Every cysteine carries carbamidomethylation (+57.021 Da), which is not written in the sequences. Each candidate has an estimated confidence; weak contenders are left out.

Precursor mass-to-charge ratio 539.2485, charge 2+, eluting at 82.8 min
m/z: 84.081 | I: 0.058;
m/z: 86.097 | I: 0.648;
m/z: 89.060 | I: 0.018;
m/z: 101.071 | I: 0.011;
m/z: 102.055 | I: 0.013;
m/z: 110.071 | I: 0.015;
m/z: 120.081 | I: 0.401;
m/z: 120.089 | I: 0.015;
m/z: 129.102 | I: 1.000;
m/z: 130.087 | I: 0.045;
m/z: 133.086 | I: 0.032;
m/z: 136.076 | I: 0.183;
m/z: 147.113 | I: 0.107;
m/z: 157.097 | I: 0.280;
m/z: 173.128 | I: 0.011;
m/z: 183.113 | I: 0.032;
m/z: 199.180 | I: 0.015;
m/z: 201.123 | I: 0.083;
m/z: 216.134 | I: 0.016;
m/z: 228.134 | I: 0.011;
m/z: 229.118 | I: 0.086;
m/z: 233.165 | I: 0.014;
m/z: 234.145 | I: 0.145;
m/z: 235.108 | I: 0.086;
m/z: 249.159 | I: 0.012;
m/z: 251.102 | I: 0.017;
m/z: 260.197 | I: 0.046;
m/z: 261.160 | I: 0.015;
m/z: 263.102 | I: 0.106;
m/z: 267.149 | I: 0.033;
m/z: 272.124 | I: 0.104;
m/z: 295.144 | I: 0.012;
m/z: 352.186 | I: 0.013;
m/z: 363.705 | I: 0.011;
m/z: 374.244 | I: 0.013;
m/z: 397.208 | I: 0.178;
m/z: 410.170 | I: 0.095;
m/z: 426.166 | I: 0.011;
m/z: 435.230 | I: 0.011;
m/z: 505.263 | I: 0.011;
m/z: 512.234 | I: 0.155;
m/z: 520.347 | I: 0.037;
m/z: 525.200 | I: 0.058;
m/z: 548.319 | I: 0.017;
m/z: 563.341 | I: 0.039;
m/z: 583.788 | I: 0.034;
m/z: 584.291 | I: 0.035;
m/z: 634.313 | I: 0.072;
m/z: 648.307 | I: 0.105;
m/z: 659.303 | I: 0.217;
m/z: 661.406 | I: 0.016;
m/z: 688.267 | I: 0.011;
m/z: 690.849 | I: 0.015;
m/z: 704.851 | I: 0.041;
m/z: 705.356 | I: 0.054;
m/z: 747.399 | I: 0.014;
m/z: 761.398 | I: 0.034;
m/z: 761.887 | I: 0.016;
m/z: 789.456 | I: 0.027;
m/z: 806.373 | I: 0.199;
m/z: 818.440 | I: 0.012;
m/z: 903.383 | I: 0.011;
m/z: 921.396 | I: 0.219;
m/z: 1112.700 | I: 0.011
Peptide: [Carbamyl]-IDFFDYSK
Probability correct: 99%
Modifications: carbamylation on the N-terminus | Formula: C51H68N10O16 | Theoretical neutral mass: 1076.4815 Da | Explained intensity: 80% | Protein match: E3 ubiquitin-protein ligase RNF216 (RNF216, Q9NWF9) | Taxon: Homo sapiens | Neutral mass: 1076.482 Da | Order taken from the database: none
Assignments: 129.102 a1; 86.097 imm(L/I); 120.081 imm(F); 157.097 b1; 921.396 y7; 659.303 y5; 806.373 y6; 136.076 imm(Y); 397.208 y3; 512.234 y4; 234.145 y2; 147.113 y1; 263.102 internal DF; 272.124 b2; 410.170 internal DFF; 235.108 internal DF-CO; 525.200 internal DFFD; 84.081 imm(K-NH3); 130.087 y1-NH3; 267.149 internal FF-CO; 251.102 internal YS; 216.134 y2-H2O; 295.144 internal FF; 903.383 y7-H2O; 426.166 internal FDY

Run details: Sample: Homo sapiens. Recorded for this sample: strain: U2OS; treatment: untreated; time: 0 h; extract: His10-SUMO-2 conjugate purification (denaturing). Enzymatic digestion was performed using trypsin. Fragmentation method: HCD.